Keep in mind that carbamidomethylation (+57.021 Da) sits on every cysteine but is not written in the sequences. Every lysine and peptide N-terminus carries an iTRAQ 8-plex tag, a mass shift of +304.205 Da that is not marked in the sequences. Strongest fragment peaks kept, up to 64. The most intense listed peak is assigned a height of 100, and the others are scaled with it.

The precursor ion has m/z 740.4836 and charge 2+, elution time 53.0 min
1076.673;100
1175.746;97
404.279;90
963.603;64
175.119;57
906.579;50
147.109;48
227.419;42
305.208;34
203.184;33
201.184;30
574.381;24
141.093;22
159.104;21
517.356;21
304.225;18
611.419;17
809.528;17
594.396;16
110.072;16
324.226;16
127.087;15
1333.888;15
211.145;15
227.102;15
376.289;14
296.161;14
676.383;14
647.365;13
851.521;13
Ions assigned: y1 175.119, internal PL 211.145, internal PPT 296.161, internal PLI 324.226, a1 376.289, b1 404.279, b2 517.356, b3 574.381, y5-NH3 594.396, y5 611.419, y7 809.528, b6-H2O 851.521, y8 906.579, y9 963.603, y10 1076.673
Suggested sequence: VLGPPTPLILR
Conf.: firm, 99%
Theoretical neutral mass: 1478.9491 Da | Error: +2.4 ppm | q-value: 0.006 | Precursor neutral mass: 1478.953 Da

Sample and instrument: Origin (species): Capra hircus. The sample: strain: Anhui white goat; material: ovary; itraq mix: prepubertal and pubertal ovaries. Digest: trypsin. The peptides were measured on Q Exactive HF.